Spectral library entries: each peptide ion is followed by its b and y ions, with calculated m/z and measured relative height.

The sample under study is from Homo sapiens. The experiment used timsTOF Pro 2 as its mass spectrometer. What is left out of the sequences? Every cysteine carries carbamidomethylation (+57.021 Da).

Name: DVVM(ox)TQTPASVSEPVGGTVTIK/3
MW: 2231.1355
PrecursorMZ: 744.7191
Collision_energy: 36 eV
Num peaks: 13
436.27 69 y9^2+
544.30 72 y11^2+
561.36 51 y5
562.25 35 b5
618.38 46 y6
675.40 100 y7
690.31 94 b6
774.47 29 y8
791.36 44 b7
871.52 95 y9
888.41 28 b8
959.45 54 b9
1000.57 54 y10

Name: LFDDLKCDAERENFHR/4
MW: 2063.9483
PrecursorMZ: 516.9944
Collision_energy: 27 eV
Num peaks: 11
429.72 45 y6^2+
494.24 54 y7^2+
504.23 87 b8^2+
529.76 63 y8^2+
573.29 13 y4
587.27 59 y9^2+
667.29 59 y10^2+
702.33 13 y5
731.34 100 y11^2+
845.39 50 y13^2+
902.91 46 y14^2+

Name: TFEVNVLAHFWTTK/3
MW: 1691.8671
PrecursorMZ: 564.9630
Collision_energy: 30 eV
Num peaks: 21
248.16 21 y2
249.12 24 b2
349.21 39 y3
378.17 37 b3
410.21 51 y6^2+
445.73 31 y7^2+
477.23 21 b4
502.27 78 y8^2+
535.29 20 y4
551.81 60 y9^2+
608.83 58 y10^2+
658.36 61 y11^2+
682.36 23 y5
690.35 30 b6
722.88 37 y12^2+
723.36 64 b12^2+
819.41 47 y6
890.45 51 y7
1003.54 100 y8
1102.60 36 y9
1216.65 21 y10

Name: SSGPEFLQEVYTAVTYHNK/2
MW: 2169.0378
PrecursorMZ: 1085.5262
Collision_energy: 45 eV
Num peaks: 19
398.21 88 y3
458.19 45 b5
561.28 51 y4
605.26 84 b6
662.33 99 y5
718.34 74 b7
761.39 56 y6
832.43 9 y7
846.40 25 b8
933.48 74 y8
975.44 38 b9
1074.51 45 b10
1096.54 49 y9
1195.61 11 y10
1237.57 43 b11
1324.65 100 y11
1338.62 41 b12
1452.71 23 y12
1508.73 9 b14

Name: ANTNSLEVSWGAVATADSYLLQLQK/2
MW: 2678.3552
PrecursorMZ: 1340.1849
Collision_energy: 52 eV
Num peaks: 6
516.31 99 y4
601.29 51 b6
829.41 81 b8
1102.52 100 b10
1230.57 34 b12
1350.73 100 y12

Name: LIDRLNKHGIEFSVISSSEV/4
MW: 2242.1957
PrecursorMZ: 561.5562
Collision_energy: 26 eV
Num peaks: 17
495.80 70 b8^2+
508.22 27 y5
580.85 36 b10^2+
611.39 46 b5
621.31 32 y6
718.90 32 b12^2+
725.43 22 b6
762.42 64 b13^2+
807.41 19 y8
811.95 100 b14^2+
853.53 28 b7
868.50 49 b15^2+
912.01 29 b16^2+
955.53 40 b17^2+
990.58 35 b8
1063.57 21 b19^2+
1160.69 26 b10

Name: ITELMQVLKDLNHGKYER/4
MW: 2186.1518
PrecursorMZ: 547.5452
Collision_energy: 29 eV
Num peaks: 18
215.14 67 b2
344.18 5 b3
467.22 44 y3
508.77 49 y8^2+
566.28 75 y9^2+
595.32 14 y4
630.33 70 y10^2+
652.34 63 y5
686.87 44 y11^2+
736.40 56 y12^2+
789.40 35 y6
800.43 100 y13^2+
865.95 45 y14^2+
903.44 29 y7
922.50 48 y15^2+
1016.53 16 y8
1131.55 15 y9
1372.73 14 y11

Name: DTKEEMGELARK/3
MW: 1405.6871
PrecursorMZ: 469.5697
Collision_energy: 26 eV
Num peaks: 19
237.61 27 b4^2+
303.21 14 y2
345.18 19 b3
374.25 39 y3
402.72 19 y7^2+
467.24 14 y8^2+
474.22 26 b4
487.34 29 y4
531.77 30 y9^2+
595.81 13 y10^2+
603.26 51 b5
616.38 18 y5
673.40 100 y6
734.30 18 b6
791.32 13 b7
804.44 13 y7
920.37 18 b8
933.48 11 y8
1062.52 8 y9

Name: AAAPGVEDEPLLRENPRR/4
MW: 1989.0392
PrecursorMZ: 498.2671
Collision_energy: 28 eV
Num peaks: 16
271.66 27 y4^2+
414.23 29 y6^2+
527.32 29 y8^2+
575.84 46 y9^2+
596.30 22 b7
640.37 72 y10^2+
671.36 17 y5
697.88 43 y11^2+
762.40 100 y12^2+
811.93 19 y13^2+
827.46 20 y6
840.44 90 y14^2+
888.97 13 y15^2+
908.47 15 b17^2+
1150.68 8 y9
1319.70 15 b13

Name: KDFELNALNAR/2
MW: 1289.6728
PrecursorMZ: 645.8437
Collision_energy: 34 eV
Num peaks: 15
244.13 38 b2
360.20 35 y3
473.28 100 y4
520.24 41 b4
544.32 35 y5
633.32 19 b5
658.36 54 y6
747.37 58 b6
771.45 54 y7
818.40 37 b7
900.49 40 y8
931.49 25 b8
1045.53 6 b9
1047.56 43 y9
1162.59 28 y10

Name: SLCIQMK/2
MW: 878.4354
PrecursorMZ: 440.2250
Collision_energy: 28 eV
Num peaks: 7
278.15 23 y2
361.15 37 b3
406.21 95 y3
519.30 74 y4
602.30 21 b5
679.33 100 y5
792.41 16 y6

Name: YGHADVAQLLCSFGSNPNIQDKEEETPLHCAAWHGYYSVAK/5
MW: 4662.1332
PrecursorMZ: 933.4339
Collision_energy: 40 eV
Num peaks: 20
421.69 51 b8^2+
478.24 100 b9^2+
534.78 59 b10^2+
544.22 43 b5
643.28 36 b6
658.31 68 b12^2+
714.32 56 b7
760.35 69 b14^2+
787.40 72 y7
842.38 45 b8
880.42 97 y15^2+
924.46 43 y8
955.46 53 b9
995.47 48 y17^2+
1068.55 20 b10
1188.56 50 y20^2+
1310.10 52 y22^2+
1315.61 37 b12
1462.68 6 b13
1472.19 25 y25^2+

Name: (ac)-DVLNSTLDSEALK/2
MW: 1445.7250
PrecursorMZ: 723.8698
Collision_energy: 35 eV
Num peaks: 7
460.28 97 y4
547.31 75 y5
662.34 94 y6
775.42 16 y7
785.40 87 b7
963.50 100 y9
1300.63 13 b12

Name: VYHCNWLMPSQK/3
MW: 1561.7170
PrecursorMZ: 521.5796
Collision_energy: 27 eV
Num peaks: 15
275.17 26 y2
362.20 19 y3
400.20 26 b3
459.26 70 y4
560.23 23 b4
590.30 100 y5
650.80 15 y10^2+
674.27 17 b5
703.38 17 y6
732.33 30 y11^2+
860.35 38 b6
889.46 16 y7
973.43 10 b7
1104.48 17 b8
1163.53 16 y9